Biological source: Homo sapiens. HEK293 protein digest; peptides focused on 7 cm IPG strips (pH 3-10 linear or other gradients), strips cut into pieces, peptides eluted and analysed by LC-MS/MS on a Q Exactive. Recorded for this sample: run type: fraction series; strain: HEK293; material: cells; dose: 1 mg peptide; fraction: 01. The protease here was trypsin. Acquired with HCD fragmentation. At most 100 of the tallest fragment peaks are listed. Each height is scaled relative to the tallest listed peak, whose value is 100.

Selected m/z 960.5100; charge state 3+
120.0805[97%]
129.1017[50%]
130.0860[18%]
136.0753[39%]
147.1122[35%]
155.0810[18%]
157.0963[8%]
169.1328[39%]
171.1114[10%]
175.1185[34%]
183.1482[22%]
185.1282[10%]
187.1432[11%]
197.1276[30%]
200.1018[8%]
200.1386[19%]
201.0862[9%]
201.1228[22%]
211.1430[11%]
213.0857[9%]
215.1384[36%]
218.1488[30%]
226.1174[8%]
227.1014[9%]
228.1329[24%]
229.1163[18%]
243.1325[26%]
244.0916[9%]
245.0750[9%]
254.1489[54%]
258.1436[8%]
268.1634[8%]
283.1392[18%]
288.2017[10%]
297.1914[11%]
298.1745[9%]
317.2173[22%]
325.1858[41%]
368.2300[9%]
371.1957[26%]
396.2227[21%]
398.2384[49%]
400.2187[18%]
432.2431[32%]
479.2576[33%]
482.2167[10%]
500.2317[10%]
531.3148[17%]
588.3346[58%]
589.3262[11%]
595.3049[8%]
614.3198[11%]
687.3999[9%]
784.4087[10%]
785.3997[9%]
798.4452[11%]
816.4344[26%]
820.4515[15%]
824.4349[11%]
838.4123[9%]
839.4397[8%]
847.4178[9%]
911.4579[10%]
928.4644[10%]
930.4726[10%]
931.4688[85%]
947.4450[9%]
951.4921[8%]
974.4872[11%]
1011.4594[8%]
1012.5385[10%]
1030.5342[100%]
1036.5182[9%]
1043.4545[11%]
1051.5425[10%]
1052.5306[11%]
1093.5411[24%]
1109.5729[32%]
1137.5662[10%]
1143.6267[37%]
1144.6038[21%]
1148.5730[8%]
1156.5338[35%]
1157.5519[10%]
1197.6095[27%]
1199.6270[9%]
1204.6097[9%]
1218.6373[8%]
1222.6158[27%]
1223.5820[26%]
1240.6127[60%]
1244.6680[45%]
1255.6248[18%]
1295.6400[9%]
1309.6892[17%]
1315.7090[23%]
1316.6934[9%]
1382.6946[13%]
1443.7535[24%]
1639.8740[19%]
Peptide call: (carb)-KLDSLTTSFGFPVGAATLVDEVGVDVAK (90%)
Error: +4.1 ppm
Matched intensity: 63%
Backbone bonds with an ion: 18 of 27
Protein: Trifunctional enzyme subunit alpha, mitochondrial (HADHA, P40939)
Protein positions: 570-597
Organism: Homo sapiens
Measured neutral mass: 2878.508 Da
Fragment matches: 120.0805 imm F, 129.1017 y1-H2O+, 130.0860 y1-NH3+, 147.1122 y1+, 157.0963 internal VG, 169.1328 internal PV-CO, 171.1114 internal VA, 187.1432 internal LT-CO, 197.1276 internal PV, 200.1018 internal GAA, 200.1386 y2-H2O+, 201.1228 y2-NH3+, 215.1384 internal LT, 218.1488 y2+, 228.1329 internal VGA, 229.1163 internal LD, 245.0750 internal DE, 254.1489 internal PVG, 268.1634 b2-NH3+, 317.2173 y3+, 325.1858 internal PVGA, 396.2227 internal PVGAA, 400.2187 b3+, 432.2431 y4+, 531.3148 y5+, 588.3346 y6+, 614.3198 y12-NH3++, 687.3999 y7+, 784.4087 b7-H2O+, 785.3997 b7-NH3+, 798.4452 y8-H2O+, 816.4344 y8+, 820.4515 y17++, 931.4688 y9+, 1012.5385 y10-H2O+, 1030.5342 y10+, 1036.5182 b9+, 1093.5411 b10+, 1137.5662 b22-H2O++, 1143.6267 y11+, 1222.6158 b11-H2O+, 1223.5820 b11-NH3+, 1240.6127 b11+, 1244.6680 y12+, 1315.7090 y13+, 1443.7535 y15+, 1639.8740 y17+